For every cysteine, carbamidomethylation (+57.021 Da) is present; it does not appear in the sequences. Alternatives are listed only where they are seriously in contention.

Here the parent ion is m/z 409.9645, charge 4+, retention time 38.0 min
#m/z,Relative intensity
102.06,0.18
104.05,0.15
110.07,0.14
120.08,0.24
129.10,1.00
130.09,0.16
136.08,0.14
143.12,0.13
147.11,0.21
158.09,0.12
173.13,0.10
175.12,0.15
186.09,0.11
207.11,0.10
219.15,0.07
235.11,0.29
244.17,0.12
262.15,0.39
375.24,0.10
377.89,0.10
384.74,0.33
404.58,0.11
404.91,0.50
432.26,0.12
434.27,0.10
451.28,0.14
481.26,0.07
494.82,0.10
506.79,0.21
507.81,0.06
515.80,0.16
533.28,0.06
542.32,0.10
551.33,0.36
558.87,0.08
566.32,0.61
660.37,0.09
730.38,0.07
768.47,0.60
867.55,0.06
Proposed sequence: NAVKKFGTDEDGLSR
Est. probability: 90%
Mods: none; Mass error: +4.4 ppm; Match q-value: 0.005; Neutral mass: 1635.829 Da; Order not shown by the fragments: N1-A2, V3-D9, E10-D11
Peak labels: {"175.12": "y1", "262.15": "y2", "375.24": "y3", "432.26": "y4", "186.09": "b2", "481.26": "b9^2", "158.09": "a2", "102.06": "immonium E", "120.08": "immonium F"}

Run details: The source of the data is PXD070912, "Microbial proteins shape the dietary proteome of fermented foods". Recorded for this sample: material: tempeh; extract: SDS lysate, S-Trap tryptic peptides. Digestion protease: trypsin. Tandem mass spectra were obtained on Orbitrap Exploris 480 by means of HCD fragmentation.